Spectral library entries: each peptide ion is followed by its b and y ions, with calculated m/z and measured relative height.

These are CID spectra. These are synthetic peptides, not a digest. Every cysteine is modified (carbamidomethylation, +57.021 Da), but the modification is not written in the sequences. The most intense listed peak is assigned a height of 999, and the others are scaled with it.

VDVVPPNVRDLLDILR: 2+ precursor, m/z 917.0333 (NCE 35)
288.203	2	y2
314.171	20	b3
401.287	219	y3
413.239	4	b4
507.309	2	y8(2+)
510.292	5	b5
516.314	14	y4
546.296	15	b10(2+)
556.843	11	y9(2+)
607.345	4	b6
613.864	4	y10(2+)
629.398	9	y5
659.380	18	b12(2+)
662.391	18	y11(2+)
710.917	251	y12(2+)
716.893	12	b13(2+)
721.388	12	b7
742.482	172	y6
760.451	78	y13(2+)
773.435	115	b14(2+)
809.986	999	y14(2+)
857.509	46	y7
867.499	29	y15(2+)
976.557	12	b9
1013.610	5	y8
1091.584	164	b10
1112.679	5	y9
1204.668	8	b11
1317.753	22	b12
1323.774	5	y11
1420.827	19	y12
1432.779	254	b13
1519.896	1	y13
1545.864	12	b14
1658.948	30	b15

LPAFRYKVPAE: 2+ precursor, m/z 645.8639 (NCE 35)
211.144	9	b2
219.098	43	y2
272.160	1	y5(2+)
282.181	8	b3
293.179	1	b5(2+)
316.150	550	y3
353.692	2	y6(2+)
374.711	1	b6(2+)
415.219	114	y4
429.250	4	b4
431.743	11	y7(2+)
438.758	5	b7(2+)
488.292	47	b8(2+)
505.277	14	y8(2+)
536.819	51	b9(2+)
540.795	30	y9(2+)
543.314	11	y5
572.337	237	b10(2+)
585.351	28	b5
589.322	328	y10(2+)
706.377	15	y6
748.414	15	b6
862.478	67	y7
876.509	202	b7
975.577	999	b8
1009.547	24	y8
1072.630	1	b9
1080.584	47	y9
1143.667	5	b10
1177.636	9	y10

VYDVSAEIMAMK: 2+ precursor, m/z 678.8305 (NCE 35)
263.139	143	b2
278.153	50	y2
349.190	141	y3
378.166	382	b3
477.234	257	b4
480.231	216	y4
490.251	8	y9(2+)
564.266	144	b5
593.315	145	y5
629.296	105	y11(2+)
635.304	97	b6
722.358	228	y6
764.346	85	b7
793.395	333	y7
877.430	168	b8
880.427	999	y8
979.495	242	y9
1008.471	164	b9
1079.508	83	b10
1094.522	888	y10
1210.548	160	b11
1257.585	43	y11

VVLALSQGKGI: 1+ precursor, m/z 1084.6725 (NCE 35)
374.240	44	y4
383.265	94	b4
496.349	125	b5
502.298	101	y5
583.381	89	b6
589.330	452	y6
702.414	608	y7
711.440	305	b7
768.461	322	b8
773.452	629	y8
886.536	630	y9
896.556	530	b9
953.578	999	b10
985.604	33	y10

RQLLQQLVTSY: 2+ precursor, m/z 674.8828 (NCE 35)
269.113	176	y2
285.167	11	b2
320.200	2	b5(2+)
370.161	342	y3
384.230	6	b6(2+)
398.251	27	b3
440.772	97	b7(2+)
469.229	118	y4
490.306	251	b8(2+)
511.335	141	b4
540.830	331	b9(2+)
582.313	48	y5
584.346	135	b10(2+)
639.394	109	b5
710.372	68	y6
767.452	101	b6
838.430	65	y7
880.536	250	b7
951.515	20	y8
979.605	999	b8
1064.599	7	y9
1080.652	281	b9
1167.684	14	b10